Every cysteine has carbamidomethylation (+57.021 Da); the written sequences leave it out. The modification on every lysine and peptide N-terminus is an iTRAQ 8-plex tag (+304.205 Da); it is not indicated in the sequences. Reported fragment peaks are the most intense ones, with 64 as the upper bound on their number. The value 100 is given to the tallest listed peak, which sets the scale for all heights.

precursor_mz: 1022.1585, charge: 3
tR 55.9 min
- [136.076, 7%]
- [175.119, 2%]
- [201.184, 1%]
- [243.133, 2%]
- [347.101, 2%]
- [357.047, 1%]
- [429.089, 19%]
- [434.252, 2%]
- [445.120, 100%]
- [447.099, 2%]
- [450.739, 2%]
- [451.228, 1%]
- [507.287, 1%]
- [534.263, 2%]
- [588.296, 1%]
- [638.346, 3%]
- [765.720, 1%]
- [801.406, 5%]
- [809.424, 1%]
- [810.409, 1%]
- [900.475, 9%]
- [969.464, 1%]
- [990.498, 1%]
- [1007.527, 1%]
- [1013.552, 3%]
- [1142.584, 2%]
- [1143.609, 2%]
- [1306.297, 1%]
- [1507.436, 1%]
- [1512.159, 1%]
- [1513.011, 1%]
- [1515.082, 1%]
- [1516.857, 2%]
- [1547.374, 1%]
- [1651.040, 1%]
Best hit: GEFYVIEYAACDATYNEIVTFER
Certainty: 90%
Molecular formula: C132[13C]7H202N31[15N]O44S; Monoisotopic mass: 3063.4479 Da; Precursor error: +1.9 ppm; Share of listed intensity explained: 19%; Cleavages seen: 7 of 22; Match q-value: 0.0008; Observed mass: 3063.454 Da; Order not shown by the fragments: G1-F3, E7-Y15, N16-T20, F21-E22
Identified fragments:
mz,ion
900.475,b5
136.076,imm. Y
801.406,b4
1013.552,b6
638.346,b3
175.119,y1
534.263,y4-18
1007.527,y8
990.498,y8-17
451.228,y3

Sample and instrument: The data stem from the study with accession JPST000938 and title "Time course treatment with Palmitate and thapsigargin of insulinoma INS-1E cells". The origin of the sample is Rattus rattus. Sample conditions: material: INS-1E insulinoma cells; strain: INS-1E. Protease used: trypsin. Recorded with HCD fragmentation (instrument: LTQ Orbitrap Velos).